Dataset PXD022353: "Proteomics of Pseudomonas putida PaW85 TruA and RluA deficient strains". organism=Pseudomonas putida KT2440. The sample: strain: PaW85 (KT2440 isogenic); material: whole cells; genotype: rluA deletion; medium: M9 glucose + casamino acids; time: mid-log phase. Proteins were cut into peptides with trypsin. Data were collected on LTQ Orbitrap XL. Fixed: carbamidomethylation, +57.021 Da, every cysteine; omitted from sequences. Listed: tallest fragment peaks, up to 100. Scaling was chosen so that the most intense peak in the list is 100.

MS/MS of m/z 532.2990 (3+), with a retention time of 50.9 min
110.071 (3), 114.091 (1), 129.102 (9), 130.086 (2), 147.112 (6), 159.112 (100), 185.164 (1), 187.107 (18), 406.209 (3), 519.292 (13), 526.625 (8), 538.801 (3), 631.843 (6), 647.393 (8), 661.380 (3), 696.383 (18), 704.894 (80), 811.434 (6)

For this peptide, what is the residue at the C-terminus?
Lysine, K.

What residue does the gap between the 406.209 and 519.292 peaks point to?
A difference of 113.083 is observed; it matches leucine or isoleucine (L/I), residue mass 113.084.

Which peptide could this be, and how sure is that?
{"SVSGRLPNHKLCVK": "99%"}

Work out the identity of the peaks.
y1 147.112
y3 406.209
y4 519.292
y5 647.393
y11++ 661.380
y12++ 704.894
b2 187.107
b8 811.434
b10++ 538.801
y1-H2O 129.102
y1-NH3 130.086
y12-NH3++ 696.383
a2 159.112
prec-NH3+++ 526.625
imm. H 110.071